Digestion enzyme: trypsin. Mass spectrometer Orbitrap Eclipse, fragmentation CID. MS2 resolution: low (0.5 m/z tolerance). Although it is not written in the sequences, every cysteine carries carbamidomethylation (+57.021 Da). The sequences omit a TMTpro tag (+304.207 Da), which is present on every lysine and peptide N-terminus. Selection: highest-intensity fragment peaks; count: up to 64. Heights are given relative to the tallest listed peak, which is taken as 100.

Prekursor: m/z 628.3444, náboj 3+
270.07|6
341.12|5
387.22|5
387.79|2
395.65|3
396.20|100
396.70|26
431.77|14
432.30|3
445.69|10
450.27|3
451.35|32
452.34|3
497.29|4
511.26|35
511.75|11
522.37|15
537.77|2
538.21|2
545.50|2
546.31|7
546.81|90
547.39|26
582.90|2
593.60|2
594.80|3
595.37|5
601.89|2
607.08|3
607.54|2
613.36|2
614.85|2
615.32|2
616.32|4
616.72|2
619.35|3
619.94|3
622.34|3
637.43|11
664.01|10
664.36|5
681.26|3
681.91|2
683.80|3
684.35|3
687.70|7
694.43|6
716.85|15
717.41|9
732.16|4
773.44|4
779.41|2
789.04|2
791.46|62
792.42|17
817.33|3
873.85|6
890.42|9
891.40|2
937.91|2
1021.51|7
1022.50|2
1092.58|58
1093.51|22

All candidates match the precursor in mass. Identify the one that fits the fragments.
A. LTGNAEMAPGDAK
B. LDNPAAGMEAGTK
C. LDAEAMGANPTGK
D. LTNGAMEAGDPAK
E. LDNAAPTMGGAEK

LTGNAEMAPGDAK, option A.

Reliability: 0.99
Fragment matches:
| m/z | ion |
|---|---|
| 396.20 | y_5^2 |
| 431.77 | y_6^2 |
| 445.69 | b_6^2 |
| 451.35 | y_1 |
| 452.34 | y_1 isotope |
| 497.29 | y_7^2 |
| 511.26 | b_7^2 |
| 522.37 | y_2 |
| 546.81 | b_8^2 |
| 595.37 | b_9^2 |
| 619.35 | y_3-18 |
| 637.43 | y_3 |
| 694.43 | y_4 |
| 716.85 | b_12^2 |
| 773.44 | y_5-18 |
| 791.46 | y_5 |
| 792.42 | y_5 isotope |
| 890.42 | b_6 |
| 891.40 | b_6 isotope |
| 1021.51 | b_7 |
| 1022.50 | b_7 isotope |
| 1092.58 | b_8 |
| 1093.51 | b_8 isotope |